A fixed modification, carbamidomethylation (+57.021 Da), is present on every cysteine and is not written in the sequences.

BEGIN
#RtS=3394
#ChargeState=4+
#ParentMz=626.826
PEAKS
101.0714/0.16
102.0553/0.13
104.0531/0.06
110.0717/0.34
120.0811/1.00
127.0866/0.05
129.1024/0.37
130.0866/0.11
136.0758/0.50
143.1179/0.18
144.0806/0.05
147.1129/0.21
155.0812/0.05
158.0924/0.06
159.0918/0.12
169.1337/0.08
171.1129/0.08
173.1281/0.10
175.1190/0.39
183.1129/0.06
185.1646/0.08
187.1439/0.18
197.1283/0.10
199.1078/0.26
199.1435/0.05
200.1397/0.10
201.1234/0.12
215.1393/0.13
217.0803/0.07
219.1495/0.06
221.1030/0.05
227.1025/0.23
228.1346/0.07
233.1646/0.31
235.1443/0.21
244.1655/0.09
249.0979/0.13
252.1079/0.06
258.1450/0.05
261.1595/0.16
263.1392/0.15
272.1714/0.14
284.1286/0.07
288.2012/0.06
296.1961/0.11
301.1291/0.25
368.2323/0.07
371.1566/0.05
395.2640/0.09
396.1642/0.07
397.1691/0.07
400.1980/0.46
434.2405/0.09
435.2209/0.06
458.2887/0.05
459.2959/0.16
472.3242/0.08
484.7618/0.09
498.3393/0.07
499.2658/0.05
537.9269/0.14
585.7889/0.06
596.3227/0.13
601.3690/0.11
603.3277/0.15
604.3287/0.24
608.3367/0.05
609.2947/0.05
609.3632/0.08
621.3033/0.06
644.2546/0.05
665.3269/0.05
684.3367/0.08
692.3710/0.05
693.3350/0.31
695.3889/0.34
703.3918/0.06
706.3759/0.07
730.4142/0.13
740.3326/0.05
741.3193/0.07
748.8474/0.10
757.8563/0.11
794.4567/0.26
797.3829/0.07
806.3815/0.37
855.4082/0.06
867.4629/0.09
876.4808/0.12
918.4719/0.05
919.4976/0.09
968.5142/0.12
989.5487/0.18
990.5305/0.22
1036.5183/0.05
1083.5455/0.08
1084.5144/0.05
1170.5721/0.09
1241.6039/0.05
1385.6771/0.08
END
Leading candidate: YHVPVVVVPEGSASDTHEQ(deam)AILR
Confidence: secure, 99%
Alternatives: none close
Mods: deamidation on Q19; Molecular formula: C111H174N30O36; Monoisotopic mass: 2503.2707 Da; Explained intensity: 41%; Source protein: Dolichyl-diphosphooligosaccharide--protein glycosyltransferase subunit 2 (RPN2, P04844); Location: 267-289; Taxon: Homo sapiens; Order not shown by the fragments: Y1-H2, P4-V5, G11-S12, A20-I21
Marked peaks: 175.12 y1, 288.20 y2, 472.32 y4, 601.37 y5, 730.41 y6, 867.46 y7, 434.24 y7^2+, 968.51 y8, 484.76 y8^2+, 1083.55 y9, 1170.57 y10, 585.79 y10^2+, 1241.60 y11, 621.30 y11^2+, 1385.68 y13, 693.34 y13^2+, 757.86 y14^2+, 806.38 y15^2+, 537.93 y15^3+, 301.13 b2, 400.20 b3, 596.32 b5, 695.39 b6, 794.46 b7, 158.09 y1-NH3, 684.34 y13-H2O^2+, 748.85 y14-H2O^2+, 797.38 y15-H2O^2+, 296.20 int. VPV, 371.16 int. PEGS, 395.26 int. VPVV, 102.06 imm E, 110.07 imm H, 136.08 imm Y

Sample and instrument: Sampled organism(s): Homo sapiens. Experimental condition: material: liver tissue; method: LC-MS/MS, Q Exactive HF. Proteolysis: trypsin. The fragments were produced by HCD.